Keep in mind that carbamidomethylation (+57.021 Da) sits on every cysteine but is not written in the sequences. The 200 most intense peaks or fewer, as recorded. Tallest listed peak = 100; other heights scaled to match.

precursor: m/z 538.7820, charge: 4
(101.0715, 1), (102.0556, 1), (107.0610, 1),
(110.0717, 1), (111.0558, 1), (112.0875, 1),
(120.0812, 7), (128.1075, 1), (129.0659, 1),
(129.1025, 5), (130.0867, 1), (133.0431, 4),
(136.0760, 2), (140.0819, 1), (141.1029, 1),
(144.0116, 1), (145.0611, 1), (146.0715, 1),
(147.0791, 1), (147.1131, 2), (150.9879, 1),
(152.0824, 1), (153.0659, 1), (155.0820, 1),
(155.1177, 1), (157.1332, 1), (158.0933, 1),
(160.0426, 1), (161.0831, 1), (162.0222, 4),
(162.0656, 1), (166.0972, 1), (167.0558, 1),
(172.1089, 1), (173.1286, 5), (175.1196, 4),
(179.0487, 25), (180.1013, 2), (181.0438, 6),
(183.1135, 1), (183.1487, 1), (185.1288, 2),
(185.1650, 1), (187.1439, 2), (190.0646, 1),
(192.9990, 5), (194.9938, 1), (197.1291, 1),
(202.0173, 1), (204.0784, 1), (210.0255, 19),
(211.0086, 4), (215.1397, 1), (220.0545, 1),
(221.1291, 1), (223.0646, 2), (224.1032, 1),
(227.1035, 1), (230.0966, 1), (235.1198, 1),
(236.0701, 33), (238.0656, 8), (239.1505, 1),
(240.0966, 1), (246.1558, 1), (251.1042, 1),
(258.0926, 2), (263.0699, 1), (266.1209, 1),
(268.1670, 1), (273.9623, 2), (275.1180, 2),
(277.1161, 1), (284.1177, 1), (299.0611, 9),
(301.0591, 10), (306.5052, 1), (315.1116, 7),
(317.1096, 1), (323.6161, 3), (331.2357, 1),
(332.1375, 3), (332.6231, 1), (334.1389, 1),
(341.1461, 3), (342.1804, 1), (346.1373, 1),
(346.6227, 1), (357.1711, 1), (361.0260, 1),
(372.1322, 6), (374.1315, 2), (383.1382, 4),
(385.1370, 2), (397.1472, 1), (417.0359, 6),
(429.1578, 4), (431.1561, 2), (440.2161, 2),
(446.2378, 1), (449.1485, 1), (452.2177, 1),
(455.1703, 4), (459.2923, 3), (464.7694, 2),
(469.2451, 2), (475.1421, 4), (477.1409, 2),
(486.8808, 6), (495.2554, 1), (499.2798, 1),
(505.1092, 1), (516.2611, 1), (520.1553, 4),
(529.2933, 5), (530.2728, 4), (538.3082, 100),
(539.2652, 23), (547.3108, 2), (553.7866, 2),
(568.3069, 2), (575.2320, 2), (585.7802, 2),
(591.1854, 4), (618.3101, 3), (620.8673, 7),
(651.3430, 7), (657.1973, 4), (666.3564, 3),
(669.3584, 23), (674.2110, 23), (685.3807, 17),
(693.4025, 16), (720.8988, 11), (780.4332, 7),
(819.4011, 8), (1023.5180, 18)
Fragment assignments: 147.11 = y1 | 331.24 = y3 | 459.29 = y4 | 693.40 = y6 | 780.43 = y7 | 1023.52 = y9 | 585.78 = y10 2+ | 495.26 = y13 3+ | 669.36 = b6 | 129.10 = y1-H2O | 130.09 = y1-NH3 | 446.24 = y8-NH3 2+ | 183.11 = b2-H2O | 173.13 = a2 | 341.15 = internal PEN | 440.22 = internal PENV | 101.07 = Imm-Q | 102.06 = Imm-E | 110.07 = Imm-H
Rank 1: TVKPENVTLM[+15.9949]DQSPHQLAK
Confidence: 0.90
Molecular formula: C92H154N26O31S
Monoisotopic mass: 2151.0994 Da
Intensity explained: 16%
Bonds covered: 8 of 18
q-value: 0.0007
Measured neutral mass: 2151.099 Da

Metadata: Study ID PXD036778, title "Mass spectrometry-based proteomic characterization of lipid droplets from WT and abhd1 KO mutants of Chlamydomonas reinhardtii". The sample analysed here came from Chlamydomonas reinhardtii. Sample conditions: material: isolated lipid droplets; treatment: nitrogen starvation; genotype: abhd1-1 knockout. Peptides were generated by digestion with trypsin. MS instrument: Q Exactive HF.